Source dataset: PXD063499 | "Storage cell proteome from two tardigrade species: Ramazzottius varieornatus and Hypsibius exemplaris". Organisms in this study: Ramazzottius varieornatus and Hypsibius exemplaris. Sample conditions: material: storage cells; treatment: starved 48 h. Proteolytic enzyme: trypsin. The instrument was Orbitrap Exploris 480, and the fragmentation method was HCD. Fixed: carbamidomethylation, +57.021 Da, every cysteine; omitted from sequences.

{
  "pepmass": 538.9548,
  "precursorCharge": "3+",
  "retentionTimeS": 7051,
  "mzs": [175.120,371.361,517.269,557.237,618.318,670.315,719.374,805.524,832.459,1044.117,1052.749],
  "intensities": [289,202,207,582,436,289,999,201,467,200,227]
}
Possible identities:
1. PSWADILLTTQVDR: almost certain, 99%
Modified residues: none | Calculated mass: 1613.8413 Da | Mass error: +0.8 ppm | Bond coverage: 7 of 13 | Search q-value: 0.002 | Order taken from the database: P1-D5, Q11-D13
Peak assignments: 175.120 = y1, 517.269 = y4, 557.237 = b5, 618.318 = y5, 670.315 = b6, 719.374 = y6, 832.459 = y7